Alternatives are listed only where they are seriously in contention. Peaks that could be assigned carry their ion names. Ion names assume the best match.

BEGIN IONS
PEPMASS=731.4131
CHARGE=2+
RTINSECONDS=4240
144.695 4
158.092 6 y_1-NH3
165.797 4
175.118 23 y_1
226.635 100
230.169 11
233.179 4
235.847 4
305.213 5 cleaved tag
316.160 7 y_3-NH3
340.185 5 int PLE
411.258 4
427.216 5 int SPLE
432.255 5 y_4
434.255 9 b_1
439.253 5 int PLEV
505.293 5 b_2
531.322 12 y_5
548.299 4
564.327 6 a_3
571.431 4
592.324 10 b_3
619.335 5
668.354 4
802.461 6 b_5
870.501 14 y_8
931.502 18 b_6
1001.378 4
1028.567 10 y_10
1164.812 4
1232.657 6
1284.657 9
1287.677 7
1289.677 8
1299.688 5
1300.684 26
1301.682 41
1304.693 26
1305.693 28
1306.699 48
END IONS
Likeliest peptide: (tmtpro)-EASPLEVVGTR
Assignment confidence: 99%
Molecular formula: C57[13C]7H109N15[15N]2O21; Calculated mass: 1460.8159 Da; Error: -2.9 ppm; Intensity explained: 29%; Order not shown by the fragments: P4-L5, V8-T10

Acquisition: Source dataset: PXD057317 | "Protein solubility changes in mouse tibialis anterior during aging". The sample material stems from Mus musculus. Conditions of this sample: material: tibialis anterior muscle; fraction: 54. Enzymatic digestion was performed using trypsin. Fragmentation: HCD; instrument: Orbitrap Exploris 480.